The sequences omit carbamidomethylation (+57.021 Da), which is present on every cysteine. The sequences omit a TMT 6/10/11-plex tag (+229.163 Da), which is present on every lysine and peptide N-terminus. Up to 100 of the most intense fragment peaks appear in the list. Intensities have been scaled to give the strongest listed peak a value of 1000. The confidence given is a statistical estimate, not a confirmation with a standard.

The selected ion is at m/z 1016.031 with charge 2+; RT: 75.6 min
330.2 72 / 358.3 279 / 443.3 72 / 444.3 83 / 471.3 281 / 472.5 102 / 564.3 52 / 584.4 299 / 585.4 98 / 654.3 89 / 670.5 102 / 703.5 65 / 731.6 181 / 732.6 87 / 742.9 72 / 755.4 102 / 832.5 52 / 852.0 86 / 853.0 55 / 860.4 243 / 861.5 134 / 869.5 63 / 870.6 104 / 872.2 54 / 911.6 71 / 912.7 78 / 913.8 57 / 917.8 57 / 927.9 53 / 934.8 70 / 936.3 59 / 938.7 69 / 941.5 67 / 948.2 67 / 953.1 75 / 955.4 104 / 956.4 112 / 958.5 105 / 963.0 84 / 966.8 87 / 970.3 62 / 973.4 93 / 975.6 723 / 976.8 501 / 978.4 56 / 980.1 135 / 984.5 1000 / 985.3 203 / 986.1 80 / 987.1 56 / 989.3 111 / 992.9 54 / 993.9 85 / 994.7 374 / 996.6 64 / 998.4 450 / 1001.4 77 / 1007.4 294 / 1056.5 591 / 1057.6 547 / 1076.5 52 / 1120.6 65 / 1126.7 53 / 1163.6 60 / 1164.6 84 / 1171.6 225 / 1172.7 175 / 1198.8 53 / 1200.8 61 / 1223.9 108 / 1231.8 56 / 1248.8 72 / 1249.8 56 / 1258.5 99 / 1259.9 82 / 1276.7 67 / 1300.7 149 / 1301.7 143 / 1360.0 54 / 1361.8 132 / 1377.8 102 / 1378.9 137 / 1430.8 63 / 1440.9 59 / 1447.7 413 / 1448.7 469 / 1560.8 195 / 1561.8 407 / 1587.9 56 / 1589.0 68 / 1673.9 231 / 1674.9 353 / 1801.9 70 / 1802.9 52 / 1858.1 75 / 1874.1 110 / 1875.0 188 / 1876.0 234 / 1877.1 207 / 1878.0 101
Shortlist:
#1 QLLFEDTSLTFGTSSR, probability 0.99
Mods: only the fixed ones
Molecular formula: C87[13C]4H144N21[15N]O30
Calculated mass: 2030.0523 Da
Explained intensity: 40%
Backbone bonds with an ion: 10 of 15
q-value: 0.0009
Protein match: PH-interacting protein (Phip, Q8VDD9)
Position in protein: 1789-1804
Stretches of unproven order: F11-R16
Fragment assignments:
  654.3 y(6)
  755.4 y(7)
  955.4 y(9)
  1056.5 y(10)
  1171.6 y(11)
  1300.7 y(12)
  1447.7 y(13)
  1560.8 y(14)
  1673.9 y(15)
  358.3 b(1)
  471.3 b(2)
  584.4 b(3)
  731.6 b(4)
  975.6 b(6)
  1076.5 b(7)
  1163.6 b(8)
  1276.7 b(9)
  1377.8 b(10)
  958.5 b(6)-NH3
  330.2 a(1)
  443.3 a(2)
  703.5 a(4)
  832.5 a(5)
  1248.8 a(9)
  1007.4 parent-H2O++
  472.5 b(2) 13C
  585.4 b(3) 13C
  732.6 b(4) 13C
  976.8 b(6) 13C
  1172.7 y(11) 13C
  1301.7 y(12) 13C

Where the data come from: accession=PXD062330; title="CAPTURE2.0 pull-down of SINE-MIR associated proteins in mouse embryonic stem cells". The sample comes from Mus musculus. CAPTURE2.0 biotin pull-down eluates digested on S-Trap micro columns, TMTsixplex labelled and pooled; nanoLC on ACQUITY BEH C18 column coupled to Orbitrap Eclipse Tribrid, LC-MS/MS. Sample details: strain: embryonic stem cells; material: cells; extract: CAPTURE2.0 biotin pull-down (biotinylated dCas9 with MIR-targeting sgRNAs). The proteins had been digested by trypsin. The fragmentation method was CID, and the measurements were made on Orbitrap Eclipse. Fragment m/z values are accurate only to about 0.5.